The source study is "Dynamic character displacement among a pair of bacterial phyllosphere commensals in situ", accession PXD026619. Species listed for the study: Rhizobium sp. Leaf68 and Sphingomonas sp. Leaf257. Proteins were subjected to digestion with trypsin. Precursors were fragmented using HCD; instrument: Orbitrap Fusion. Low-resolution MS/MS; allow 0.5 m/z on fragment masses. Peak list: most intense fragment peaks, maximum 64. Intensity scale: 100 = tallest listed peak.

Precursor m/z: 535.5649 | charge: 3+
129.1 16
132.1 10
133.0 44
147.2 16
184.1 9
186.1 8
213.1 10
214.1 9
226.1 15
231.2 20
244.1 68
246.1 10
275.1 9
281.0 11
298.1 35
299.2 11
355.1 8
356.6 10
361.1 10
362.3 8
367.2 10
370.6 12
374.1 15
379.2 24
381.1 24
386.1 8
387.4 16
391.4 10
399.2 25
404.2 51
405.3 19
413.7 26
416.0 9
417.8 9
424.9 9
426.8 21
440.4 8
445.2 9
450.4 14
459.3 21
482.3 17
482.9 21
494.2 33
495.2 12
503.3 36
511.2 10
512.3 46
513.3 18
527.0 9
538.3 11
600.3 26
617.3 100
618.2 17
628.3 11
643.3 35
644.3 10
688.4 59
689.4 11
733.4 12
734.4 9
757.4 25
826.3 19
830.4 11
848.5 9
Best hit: C(+57.02)HTIMNC(+57.02)ANVC(+57.02)PK
Confidence: near certain, 99%
Other candidates: -
Error: +0.1 ppm | Bonds covered: 11 of 12 | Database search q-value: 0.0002 | Observed mass: 1603.673 Da
Ion assignments:
129.1 16 y1-H2O
132.1 10 unassigned
133.0 44 a1
147.2 16 y1
184.1 9 unassigned
186.1 8 unassigned
213.1 10 unassigned
214.1 9 unassigned
226.1 15 unassigned
231.2 20 unassigned
244.1 68 y2
246.1 10 unassigned
275.1 9 unassigned
281.0 11 unassigned
298.1 35 b2
299.2 11 unassigned
355.1 8 unassigned
356.6 10 unassigned
361.1 10 unassigned
362.3 8 unassigned
367.2 10 unassigned
370.6 12 unassigned
374.1 15 unassigned
379.2 24 b6^2+
381.1 24 b3-H2O
386.1 8 unassigned
387.4 16 unassigned
391.4 10 unassigned
399.2 25 b3
404.2 51 y3
405.3 19 y3 isotope
413.7 26 unassigned
416.0 9 unassigned
417.8 9 unassigned
424.9 9 y7^2+
426.8 21 unassigned
440.4 8 unassigned
445.2 9 unassigned
450.4 14 unassigned
459.3 21 b7^2+
482.3 17 unassigned
482.9 21 unassigned
494.2 33 b4-H2O
495.2 12 b4-H2O isotope
503.3 36 y4
511.2 10 unassigned
512.3 46 b4
513.3 18 b4 isotope
527.0 9 unassigned
538.3 11 unassigned
600.3 26 y5-NH3
617.3 100 y5
618.2 17 y5 isotope
628.3 11 unassigned
643.3 35 b5
644.3 10 b5 isotope
688.4 59 y6
689.4 11 y6 isotope
733.4 12 unassigned
734.4 9 unassigned
757.4 25 b6
826.3 19 unassigned
830.4 11 unassigned
848.5 9 y7